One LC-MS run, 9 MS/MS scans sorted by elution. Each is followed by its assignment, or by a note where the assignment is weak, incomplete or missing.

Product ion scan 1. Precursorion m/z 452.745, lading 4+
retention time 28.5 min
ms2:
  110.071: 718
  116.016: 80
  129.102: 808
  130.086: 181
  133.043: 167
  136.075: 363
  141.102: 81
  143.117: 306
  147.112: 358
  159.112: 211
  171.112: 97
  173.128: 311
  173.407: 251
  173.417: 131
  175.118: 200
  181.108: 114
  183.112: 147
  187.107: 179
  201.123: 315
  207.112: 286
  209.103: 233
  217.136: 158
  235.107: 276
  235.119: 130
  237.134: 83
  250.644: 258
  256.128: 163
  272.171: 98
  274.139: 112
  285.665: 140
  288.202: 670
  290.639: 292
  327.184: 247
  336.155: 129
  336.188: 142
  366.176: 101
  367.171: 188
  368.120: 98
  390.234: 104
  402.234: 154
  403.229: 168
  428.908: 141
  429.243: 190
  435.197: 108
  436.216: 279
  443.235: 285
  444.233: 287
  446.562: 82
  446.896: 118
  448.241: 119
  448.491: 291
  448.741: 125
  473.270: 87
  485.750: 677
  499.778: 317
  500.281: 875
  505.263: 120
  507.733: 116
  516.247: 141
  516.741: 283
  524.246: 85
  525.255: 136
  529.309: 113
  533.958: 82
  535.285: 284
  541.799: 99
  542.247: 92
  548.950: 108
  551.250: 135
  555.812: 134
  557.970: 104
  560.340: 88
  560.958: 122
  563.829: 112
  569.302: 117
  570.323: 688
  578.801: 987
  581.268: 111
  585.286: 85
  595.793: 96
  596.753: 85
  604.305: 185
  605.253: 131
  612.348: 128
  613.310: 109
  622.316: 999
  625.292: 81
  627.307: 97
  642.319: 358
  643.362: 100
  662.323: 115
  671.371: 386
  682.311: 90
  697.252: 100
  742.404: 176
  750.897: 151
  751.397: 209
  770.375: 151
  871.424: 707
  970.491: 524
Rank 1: HAVSEGTKAVTK[+14.0157]YTSSK
Chance of being right: 0.55
Runners-up: HAVSEGTK[+14.0157]AVTKYTSSK (0.10); anything else (0.35)
The doubt is over which residue is modified.
Assignments, assuming the first:
110.07	Imm-H
129.10	y1-H2O
130.09	y1-NH3
136.08	Imm-Y
147.11	y1
181.11	a2
209.10	b2
428.91	y12³⁺
429.24	y12³⁺ 13C
448.24	precursor-H2O⁴⁺
448.49	precursor-NH3⁴⁺
448.74	precursor-NH3⁴⁺ 13C
499.78	y9²⁺
524.25	b5
533.96	y15³⁺
563.83	y10²⁺
581.27	b6
585.29	y5
682.31	b7
750.90	y14²⁺
751.40	y14²⁺ 13C

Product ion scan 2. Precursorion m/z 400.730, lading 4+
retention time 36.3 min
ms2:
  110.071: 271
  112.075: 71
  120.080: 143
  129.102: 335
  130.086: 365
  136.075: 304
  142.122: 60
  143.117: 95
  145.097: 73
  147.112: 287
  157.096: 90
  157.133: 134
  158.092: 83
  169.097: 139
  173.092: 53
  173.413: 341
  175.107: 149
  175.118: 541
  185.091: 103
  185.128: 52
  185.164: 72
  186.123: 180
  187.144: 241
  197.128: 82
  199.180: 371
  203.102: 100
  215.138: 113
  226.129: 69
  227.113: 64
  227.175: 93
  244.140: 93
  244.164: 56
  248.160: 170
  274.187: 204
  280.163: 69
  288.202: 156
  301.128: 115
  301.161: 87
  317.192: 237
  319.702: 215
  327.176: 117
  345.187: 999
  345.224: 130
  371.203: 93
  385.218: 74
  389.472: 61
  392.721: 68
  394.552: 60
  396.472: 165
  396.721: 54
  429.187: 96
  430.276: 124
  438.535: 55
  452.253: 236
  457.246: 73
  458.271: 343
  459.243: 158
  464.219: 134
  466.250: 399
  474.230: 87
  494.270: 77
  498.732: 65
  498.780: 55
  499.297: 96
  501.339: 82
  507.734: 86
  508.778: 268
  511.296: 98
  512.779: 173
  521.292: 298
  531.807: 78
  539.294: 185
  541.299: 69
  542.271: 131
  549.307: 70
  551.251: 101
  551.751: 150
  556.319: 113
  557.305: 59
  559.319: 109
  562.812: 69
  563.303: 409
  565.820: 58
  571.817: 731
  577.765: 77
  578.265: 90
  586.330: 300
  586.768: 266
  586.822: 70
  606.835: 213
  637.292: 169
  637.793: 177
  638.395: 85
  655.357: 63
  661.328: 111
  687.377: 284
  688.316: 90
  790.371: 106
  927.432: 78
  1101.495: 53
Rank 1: RSTITSREIQT[-18.0106]AVR
Chance of being right: 0.85
Runners-up: anything else (0.15)
Mods: dehydration on T11 | Theoretical neutral mass: 1598.8853 Da | Backbone bonds with an ion: 10 of 13
Assignments:
158.09	y1-NH3
175.12	y1
226.13	b2-H2O
227.11	b2-NH3
244.14	b2
274.19	y2
280.16	b5²⁺
317.19	a3
327.18	b3-H2O
345.19	b3
345.22	y3
392.72	b7-H2O²⁺
396.47	precursor-NH3⁴⁺
396.72	precursor-NH3⁴⁺ 13C
430.28	a4
457.25	b8-H2O²⁺
458.27	b4
466.25	b8²⁺
474.23	int(TSRE)
512.78	y9-NH3²⁺
521.29	y9²⁺
539.29	y5-NH3
556.32	y5
559.32	b5
562.81	y10-H2O²⁺
563.30	y10-NH3²⁺
571.82	y10²⁺
586.82	b10²⁺

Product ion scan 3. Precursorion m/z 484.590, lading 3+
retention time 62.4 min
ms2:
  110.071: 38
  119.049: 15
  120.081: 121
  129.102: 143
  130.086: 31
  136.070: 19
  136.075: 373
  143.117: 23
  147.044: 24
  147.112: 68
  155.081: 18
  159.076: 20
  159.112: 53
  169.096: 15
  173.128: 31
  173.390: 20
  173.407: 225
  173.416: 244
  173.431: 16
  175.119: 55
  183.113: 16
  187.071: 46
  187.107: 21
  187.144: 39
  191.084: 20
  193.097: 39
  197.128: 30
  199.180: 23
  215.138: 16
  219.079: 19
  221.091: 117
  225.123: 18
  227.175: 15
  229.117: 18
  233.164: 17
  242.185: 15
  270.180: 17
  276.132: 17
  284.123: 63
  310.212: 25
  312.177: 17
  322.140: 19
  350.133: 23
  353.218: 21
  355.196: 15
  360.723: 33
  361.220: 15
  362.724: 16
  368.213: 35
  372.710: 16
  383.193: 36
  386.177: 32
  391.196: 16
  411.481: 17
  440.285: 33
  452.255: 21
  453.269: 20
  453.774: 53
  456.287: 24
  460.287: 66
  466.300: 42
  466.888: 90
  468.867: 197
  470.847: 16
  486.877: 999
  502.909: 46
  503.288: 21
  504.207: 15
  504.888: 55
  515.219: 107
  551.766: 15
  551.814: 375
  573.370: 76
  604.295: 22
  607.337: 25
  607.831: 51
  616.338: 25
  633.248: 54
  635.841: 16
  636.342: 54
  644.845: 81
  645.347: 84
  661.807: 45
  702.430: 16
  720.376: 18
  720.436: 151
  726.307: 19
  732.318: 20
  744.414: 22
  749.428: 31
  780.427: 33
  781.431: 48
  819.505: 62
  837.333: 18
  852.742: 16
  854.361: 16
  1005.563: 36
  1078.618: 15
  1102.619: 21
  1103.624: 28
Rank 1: YGEPGEVFINK[+14.0157]GK
Chance of being right: 0.85
Runners-up: anything else (0.15)
Mods: methylation on K11 | Theoretical neutral mass: 1450.7456 Da | Backbone bonds with an ion: 10 of 12
Assignments:
120.08	Imm-F
129.10	y1-H2O
130.09	y1-NH3
136.08	Imm-Y
147.11	y1
187.11	y2-NH3
193.10	a2
221.09	b2
284.12	int(GEP)
322.14	a3
350.13	b3
360.72	y6²⁺
368.21	y10³⁺
383.19	int(PGEV)
460.29	y4
503.29	y9²⁺
504.21	b5
551.81	y10²⁺
573.37	y5
616.34	y11²⁺
633.25	b6
635.84	y12-H2O²⁺
644.85	y12²⁺
645.35	y12²⁺ 13C
720.44	y6
732.32	b7
819.51	y7
1005.56	y9
1102.62	y10
1103.62	y10 13C

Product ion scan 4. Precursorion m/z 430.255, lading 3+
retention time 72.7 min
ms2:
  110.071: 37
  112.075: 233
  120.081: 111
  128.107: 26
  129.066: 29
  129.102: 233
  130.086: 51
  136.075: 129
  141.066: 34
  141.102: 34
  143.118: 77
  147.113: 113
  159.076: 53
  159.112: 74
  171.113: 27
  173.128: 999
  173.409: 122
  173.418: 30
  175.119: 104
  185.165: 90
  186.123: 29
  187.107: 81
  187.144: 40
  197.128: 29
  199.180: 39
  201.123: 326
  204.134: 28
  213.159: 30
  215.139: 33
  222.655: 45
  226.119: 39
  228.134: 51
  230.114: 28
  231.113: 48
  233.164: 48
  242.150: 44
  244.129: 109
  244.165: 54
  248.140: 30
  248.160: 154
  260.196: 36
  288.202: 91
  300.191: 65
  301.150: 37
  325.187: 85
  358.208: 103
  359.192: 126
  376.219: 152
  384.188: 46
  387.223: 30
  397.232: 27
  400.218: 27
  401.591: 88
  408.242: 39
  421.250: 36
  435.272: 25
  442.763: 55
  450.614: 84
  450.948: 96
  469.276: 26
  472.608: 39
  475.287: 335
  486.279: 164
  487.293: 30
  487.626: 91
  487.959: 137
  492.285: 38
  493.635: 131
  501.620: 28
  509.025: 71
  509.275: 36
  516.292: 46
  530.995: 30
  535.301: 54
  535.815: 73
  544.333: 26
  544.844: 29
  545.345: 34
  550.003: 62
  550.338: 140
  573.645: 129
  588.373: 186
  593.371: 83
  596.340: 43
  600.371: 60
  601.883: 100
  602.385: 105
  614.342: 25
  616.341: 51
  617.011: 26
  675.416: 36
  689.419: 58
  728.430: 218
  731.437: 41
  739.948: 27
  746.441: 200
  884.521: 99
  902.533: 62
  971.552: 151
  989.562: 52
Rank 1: SLVSK[+27.9949]GTLVQTK
Chance of being right: 0.90
Mods: formylation on K5 | Theoretical neutral mass: 1287.7398 Da | Backbone bonds with an ion: 10 of 11
Assignments:
129.10	y1-H2O
130.09	y1-NH3
141.07	int(GT-H2O)
147.11	y1
159.08	int(GT)
159.11	int(VS-CO)
173.13	a2
185.17	int(LV-CO)
187.11	int(VS)
187.14	int(TL-CO)
197.13	int(TL-H2O)
201.12	b2
213.16	int(LV)
215.14	int(TL)
226.12	int(SK[+27.9949]-H2O)
228.13	int(VQ)
230.11	int(QT)
244.13	int(SK[+27.9949])
248.16	y2
300.19	b3
301.15	int(SK[+27.9949]G)
358.21	y3-H2O
359.19	y3-NH3
376.22	y3
387.22	b4
400.22	int(VSK[+27.9949]G)
442.76	y8-H2O²⁺
475.29	y4
486.28	y9-H2O²⁺
535.82	y10-H2O²⁺
588.37	y5
689.42	y6
728.43	y7-H2O
746.44	y7
884.52	y8-H2O
902.53	y8
971.55	y9-H2O
989.56	y9

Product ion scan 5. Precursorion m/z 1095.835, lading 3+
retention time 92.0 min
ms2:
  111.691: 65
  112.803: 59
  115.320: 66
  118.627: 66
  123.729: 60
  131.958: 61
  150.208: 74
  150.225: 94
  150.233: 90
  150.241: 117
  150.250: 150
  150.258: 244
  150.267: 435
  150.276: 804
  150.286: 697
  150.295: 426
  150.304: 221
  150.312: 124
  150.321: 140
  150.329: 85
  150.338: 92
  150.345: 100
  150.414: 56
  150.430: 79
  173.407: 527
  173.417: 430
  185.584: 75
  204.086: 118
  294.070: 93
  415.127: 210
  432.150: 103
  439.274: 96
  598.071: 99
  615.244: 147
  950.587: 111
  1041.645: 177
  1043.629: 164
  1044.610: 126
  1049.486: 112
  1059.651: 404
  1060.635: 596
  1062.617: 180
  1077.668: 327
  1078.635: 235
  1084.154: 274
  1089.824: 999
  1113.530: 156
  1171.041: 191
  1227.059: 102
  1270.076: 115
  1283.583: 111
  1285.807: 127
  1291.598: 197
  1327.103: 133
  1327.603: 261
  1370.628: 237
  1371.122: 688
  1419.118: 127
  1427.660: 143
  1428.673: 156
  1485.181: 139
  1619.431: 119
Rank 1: QGMDLSANQDEETDQETFQ[+0.9840]LEIDRDTKK
Chance of being right: 0.25
Runners-up: QGMDLSANQDEETDQ[+0.9840]ETFQLEIDRDTKK (0.25); anything else (0.50)
The doubt is over which residue is modified.
Assignments, assuming the first:
415.13	b4-NH3
432.15	b4
615.24	b6-NH3
1089.82	precursor-H2O³⁺
1113.53	y18²⁺
1171.04	y19²⁺
1283.58	y21-NH3²⁺
1327.60	y22²⁺
1371.12	y23²⁺
1427.66	y24²⁺
1485.18	y25²⁺

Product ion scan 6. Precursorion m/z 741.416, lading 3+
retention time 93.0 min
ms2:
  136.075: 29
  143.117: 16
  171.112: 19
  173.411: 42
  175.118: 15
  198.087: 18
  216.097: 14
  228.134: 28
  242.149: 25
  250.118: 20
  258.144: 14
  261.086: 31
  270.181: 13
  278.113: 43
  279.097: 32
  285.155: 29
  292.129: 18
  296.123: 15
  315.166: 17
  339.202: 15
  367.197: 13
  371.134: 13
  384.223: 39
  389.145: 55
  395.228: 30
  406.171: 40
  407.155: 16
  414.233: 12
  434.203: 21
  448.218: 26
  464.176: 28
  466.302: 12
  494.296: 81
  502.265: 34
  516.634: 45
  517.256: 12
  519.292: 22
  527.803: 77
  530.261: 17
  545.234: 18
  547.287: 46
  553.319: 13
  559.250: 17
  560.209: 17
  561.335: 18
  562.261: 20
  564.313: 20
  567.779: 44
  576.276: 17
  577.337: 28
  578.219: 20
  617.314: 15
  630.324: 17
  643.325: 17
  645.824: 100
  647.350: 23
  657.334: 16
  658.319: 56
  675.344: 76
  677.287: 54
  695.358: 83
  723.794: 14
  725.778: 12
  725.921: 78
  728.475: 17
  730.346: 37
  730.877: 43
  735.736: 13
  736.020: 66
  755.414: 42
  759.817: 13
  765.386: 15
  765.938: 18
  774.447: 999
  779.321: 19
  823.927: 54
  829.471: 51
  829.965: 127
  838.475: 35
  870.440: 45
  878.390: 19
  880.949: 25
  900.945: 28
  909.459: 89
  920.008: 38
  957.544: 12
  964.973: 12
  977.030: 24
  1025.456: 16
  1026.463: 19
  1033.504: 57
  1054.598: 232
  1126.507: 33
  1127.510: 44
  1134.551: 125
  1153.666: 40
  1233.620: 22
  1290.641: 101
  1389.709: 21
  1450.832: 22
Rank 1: VGINYQPPTVVPGGDLAK[+14.0157]VQR
Chance of being right: 0.80
Runners-up: anything else (0.20)
Assignments:
136.08	Imm-Y
143.12	int(GI-CO)
171.11	int(GI)
175.12	y1
228.13	int(IN)
250.12	int(NY-CO)
270.18	b3
278.11	int(NY)
285.16	int(GIN)
292.13	int(YQ)
367.20	b4-NH3
384.22	b4
395.23	int(PPTV)
406.17	int(NYQ)
448.22	int(GINY)
494.30	int(PPTVV)
519.29	y10-NH3²⁺
527.80	y10²⁺
530.26	b5-NH3
547.29	b5
577.34	y11²⁺
647.35	a6
657.33	b6-H2O
658.32	b6-NH3
675.34	b6
725.92	y14²⁺
728.48	y6
735.74	precursor-NH3³⁺
765.94	y15-NH3²⁺
774.45	y15²⁺
829.47	y16-H2O²⁺
829.97	y16-NH3²⁺
838.48	y16²⁺
920.01	y17²⁺
957.54	y9
977.03	y18²⁺
1054.60	y10
1153.67	y11
1450.83	y14

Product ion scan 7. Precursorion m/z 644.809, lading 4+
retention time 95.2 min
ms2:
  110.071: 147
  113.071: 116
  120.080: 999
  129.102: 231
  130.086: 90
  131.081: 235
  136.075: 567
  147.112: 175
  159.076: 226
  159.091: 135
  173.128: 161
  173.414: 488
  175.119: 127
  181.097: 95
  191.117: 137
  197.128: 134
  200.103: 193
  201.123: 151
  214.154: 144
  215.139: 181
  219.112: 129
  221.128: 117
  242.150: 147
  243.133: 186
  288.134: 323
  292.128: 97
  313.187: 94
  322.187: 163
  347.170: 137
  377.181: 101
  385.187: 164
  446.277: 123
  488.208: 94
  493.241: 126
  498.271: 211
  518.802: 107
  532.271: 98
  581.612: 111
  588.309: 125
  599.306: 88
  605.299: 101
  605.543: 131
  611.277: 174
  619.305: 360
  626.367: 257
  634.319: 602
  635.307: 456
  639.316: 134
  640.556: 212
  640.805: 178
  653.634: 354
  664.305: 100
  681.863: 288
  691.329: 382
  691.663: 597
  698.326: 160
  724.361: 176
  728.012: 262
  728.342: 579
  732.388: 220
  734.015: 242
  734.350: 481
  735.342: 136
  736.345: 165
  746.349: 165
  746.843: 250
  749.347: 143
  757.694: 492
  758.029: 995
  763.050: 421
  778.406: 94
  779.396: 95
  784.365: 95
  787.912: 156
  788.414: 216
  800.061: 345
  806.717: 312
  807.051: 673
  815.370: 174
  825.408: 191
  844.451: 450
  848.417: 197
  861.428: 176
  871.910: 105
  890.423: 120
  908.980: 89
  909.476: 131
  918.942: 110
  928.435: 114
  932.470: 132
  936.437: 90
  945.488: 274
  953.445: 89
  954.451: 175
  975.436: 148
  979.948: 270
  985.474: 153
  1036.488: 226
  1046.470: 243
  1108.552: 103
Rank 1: GTFAQLSELHC[+47.9847]DKLHVDPENFK
Chance of being right: 0.85
Runners-up: anything else (0.15)
Mods: trioxidation on C11 | Theoretical neutral mass: 2575.2013 Da | Backbone bonds with an ion: 14 of 21
Assignments:
110.07	Imm-H
120.08	Imm-F
129.10	y1-H2O
130.09	y1-NH3
131.08	a2
147.11	y1
159.08	b2
288.13	b3-H2O
313.19	int(AQL)
347.17	int(FAQ)
377.18	b4
493.24	y8²⁺
581.61	y14³⁺
634.32	y5
640.56	precursor-NH3⁴⁺
640.81	precursor-NH3⁴⁺ 13C
653.63	y16³⁺
691.33	y17³⁺
691.66	y17³⁺ 13C
734.02	y18³⁺
734.35	y18³⁺ 13C
746.84	y12²⁺
749.35	y6
757.69	y19³⁺
758.03	y19³⁺ 13C
806.72	y20³⁺
807.05	y20³⁺ 13C
815.37	y13²⁺
848.42	y7
871.91	y14²⁺
936.44	y15²⁺
979.95	y16²⁺
985.47	y8
1036.49	y17²⁺

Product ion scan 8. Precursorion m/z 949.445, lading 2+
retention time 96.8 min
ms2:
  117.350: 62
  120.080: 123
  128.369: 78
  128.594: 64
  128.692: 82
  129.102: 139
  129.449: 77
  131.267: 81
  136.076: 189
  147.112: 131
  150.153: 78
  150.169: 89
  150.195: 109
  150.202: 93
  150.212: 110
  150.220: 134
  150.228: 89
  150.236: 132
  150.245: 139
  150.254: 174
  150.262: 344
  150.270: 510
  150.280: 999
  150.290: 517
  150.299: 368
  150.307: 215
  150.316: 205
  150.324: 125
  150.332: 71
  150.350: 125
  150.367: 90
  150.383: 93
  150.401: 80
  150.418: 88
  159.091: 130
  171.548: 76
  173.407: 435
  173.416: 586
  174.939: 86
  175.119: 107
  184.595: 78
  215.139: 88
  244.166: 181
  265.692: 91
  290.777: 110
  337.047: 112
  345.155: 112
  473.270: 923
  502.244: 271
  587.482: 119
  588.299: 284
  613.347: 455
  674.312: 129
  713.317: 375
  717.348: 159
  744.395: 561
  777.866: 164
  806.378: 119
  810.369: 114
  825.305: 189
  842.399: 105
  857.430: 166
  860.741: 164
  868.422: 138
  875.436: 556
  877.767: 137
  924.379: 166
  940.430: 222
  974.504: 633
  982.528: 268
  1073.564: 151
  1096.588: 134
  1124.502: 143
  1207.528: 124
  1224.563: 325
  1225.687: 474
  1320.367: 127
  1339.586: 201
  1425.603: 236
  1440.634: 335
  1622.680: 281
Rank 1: WGTLTDC[+47.9847]VVMRDPQTK
Chance of being right: 0.90
Mods: trioxidation on C7 | Theoretical neutral mass: 1896.8710 Da | Backbone bonds with an ion: 11 of 15
Assignments:
129.10	y1-H2O
147.11	y1
159.09	Imm-W
345.16	b3
473.27	y4
502.24	int(VMRD)
588.30	y5
674.31	b6
713.32	b12²⁺
744.40	y6
825.31	b7
857.43	y7-H2O
875.44	y7
924.38	b8
940.43	precursor-H2O²⁺
974.50	y8
1073.56	y9
1207.53	y10-NH3
1224.56	y10
1339.59	y11
1425.60	b12
1440.63	y12

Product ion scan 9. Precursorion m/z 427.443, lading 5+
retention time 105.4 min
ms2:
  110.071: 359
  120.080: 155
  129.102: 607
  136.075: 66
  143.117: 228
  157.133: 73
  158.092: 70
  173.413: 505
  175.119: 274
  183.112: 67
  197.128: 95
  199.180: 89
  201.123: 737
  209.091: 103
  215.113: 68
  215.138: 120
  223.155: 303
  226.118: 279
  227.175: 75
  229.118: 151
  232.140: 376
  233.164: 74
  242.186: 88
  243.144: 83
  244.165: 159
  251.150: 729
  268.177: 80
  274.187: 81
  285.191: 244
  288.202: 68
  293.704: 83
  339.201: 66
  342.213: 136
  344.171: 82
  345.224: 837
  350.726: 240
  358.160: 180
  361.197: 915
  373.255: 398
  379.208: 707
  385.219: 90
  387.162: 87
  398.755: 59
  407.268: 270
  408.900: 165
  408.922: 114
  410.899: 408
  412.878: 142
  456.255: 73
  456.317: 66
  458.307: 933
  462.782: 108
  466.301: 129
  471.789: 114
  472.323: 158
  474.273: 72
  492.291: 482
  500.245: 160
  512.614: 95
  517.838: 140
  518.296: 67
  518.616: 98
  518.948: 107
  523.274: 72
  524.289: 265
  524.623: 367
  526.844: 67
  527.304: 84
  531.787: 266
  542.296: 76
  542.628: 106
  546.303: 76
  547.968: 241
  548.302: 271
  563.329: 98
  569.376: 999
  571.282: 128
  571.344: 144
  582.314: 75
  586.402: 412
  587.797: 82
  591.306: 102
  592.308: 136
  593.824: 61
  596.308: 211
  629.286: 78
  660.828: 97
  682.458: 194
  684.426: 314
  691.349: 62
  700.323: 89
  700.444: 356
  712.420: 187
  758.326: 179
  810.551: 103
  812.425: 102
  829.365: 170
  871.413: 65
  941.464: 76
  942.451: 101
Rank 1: HLQLAIRN[+0.9840]DEELNKLLGR
Chance of being right: 0.95
Mods: deamidation on N8 | Theoretical neutral mass: 2132.1702 Da | Backbone bonds with an ion: 14 of 17
Assignments:
110.07	Imm-H
158.09	y1-NH3
175.12	y1
199.18	int(LL-CO)
215.11	y2-NH3
223.16	a2
227.18	int(LL)
232.14	y2
242.19	int(KL)
243.14	int(NK)
251.15	b2
285.19	y5-NH3²⁺
293.70	y5²⁺
342.21	y6-NH3²⁺
345.22	y3
350.73	y6²⁺
361.20	b3-H2O
379.21	b3
385.22	int(IRN[+0.9840])
387.16	int(RN[+0.9840]D)
398.76	y7-NH3²⁺
407.27	y7²⁺
456.26	int(AIRN[+0.9840])
458.31	y4
462.78	y8-H2O²⁺
471.79	y8²⁺
474.27	b8²⁺
492.29	b4
500.25	int(IRN[+0.9840]D)
523.27	b9-NH3²⁺
524.29	y13³⁺
524.62	y13³⁺ 13C
527.30	y9-H2O²⁺
531.79	b9²⁺
546.30	b5-NH3
547.97	y14³⁺
548.30	y14³⁺ 13C
563.33	b5
569.38	y5-NH3
586.40	y5
587.80	b10-NH3²⁺
593.82	y10²⁺
596.31	b10²⁺
660.83	b11²⁺
700.44	y6

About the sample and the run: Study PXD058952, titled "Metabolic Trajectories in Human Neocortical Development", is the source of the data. Species sampled: Homo sapiens. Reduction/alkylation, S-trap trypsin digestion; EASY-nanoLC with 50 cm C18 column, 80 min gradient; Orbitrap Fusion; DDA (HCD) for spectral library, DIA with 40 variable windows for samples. Digestion protease: trypsin. These are HCD spectra acquired on Orbitrap Fusion.